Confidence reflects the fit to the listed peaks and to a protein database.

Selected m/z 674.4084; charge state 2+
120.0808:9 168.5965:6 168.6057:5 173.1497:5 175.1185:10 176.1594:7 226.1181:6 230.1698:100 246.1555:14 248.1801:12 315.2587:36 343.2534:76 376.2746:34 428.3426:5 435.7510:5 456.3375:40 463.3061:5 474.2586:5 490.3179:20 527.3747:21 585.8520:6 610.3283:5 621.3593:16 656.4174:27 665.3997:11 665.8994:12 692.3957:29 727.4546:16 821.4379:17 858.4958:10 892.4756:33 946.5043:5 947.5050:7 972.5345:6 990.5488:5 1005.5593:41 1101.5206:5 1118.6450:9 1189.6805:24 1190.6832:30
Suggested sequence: [+229.1629]-IIAEAMNK[+229.1629] [almost certain]
Molecular formula: C54[13C]8H108N12[15N]2O16S
Mass error: +1.8 ppm
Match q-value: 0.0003
Taxon: Oceanidesulfovibrio marinus
Peak labels: 230.1698: whole tag, 315.2587: a1, 343.2534: b1, 376.2746: y1, 428.3426: a2, 456.3375: b2, 490.3179: y2, 527.3747: b3, 621.3593: y3, 656.4174: b4, 665.3997: precursor-H2O^2, 665.8994: precursor-NH3^2, 692.3957: y4, 727.4546: b5, 821.4379: y5, 858.4958: b6, 892.4756: y6, 972.5345: b7, 1005.5593: y7

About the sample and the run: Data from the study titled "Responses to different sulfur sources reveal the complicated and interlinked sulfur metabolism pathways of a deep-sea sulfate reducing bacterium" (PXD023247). Sample: Oceanidesulfovibrio marinus. Recorded for this sample: run type: fraction series; strain: CS1; material: cells. The proteins underwent trypsin digestion. Fragmentation was carried out by HCD, with Q Exactive Plus as the instrument.